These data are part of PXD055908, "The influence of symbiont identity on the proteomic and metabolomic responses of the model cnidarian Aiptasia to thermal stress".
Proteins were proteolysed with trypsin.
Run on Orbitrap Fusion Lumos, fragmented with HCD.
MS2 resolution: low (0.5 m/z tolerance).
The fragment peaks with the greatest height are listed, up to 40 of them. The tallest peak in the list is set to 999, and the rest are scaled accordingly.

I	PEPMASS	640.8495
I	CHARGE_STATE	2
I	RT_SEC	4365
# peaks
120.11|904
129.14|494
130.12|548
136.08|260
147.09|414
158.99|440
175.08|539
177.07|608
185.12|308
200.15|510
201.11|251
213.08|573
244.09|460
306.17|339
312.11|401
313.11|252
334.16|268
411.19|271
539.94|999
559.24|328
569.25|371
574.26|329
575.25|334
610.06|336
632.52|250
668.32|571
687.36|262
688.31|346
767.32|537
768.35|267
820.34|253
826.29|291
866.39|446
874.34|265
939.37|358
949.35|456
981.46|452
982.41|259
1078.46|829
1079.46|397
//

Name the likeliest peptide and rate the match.
TTPDVVVAFGFK
Posterior probability: 0.99

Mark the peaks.
120.11 (F immonium), 147.09 (y1), 175.08 (a2), 185.12 (b2-H2O), 334.16 (y3-NH3), 539.94 (y10(2+)), 569.25 (y5), 668.32 (y6), 767.32 (y7), 768.35 (y7 M+1), 866.39 (y8), 981.46 (y9), 982.41 (y9 M+1), 1078.46 (y10), 1079.46 (y10 M+1)

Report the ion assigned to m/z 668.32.
You are looking at y6 at m/z 668.32, which corresponds to the last 6 residues (VAFGFK), charge 1+.

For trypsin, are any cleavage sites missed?
None were missed.

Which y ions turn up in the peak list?
y1, y5, y6, y7, y8, y9 and y10.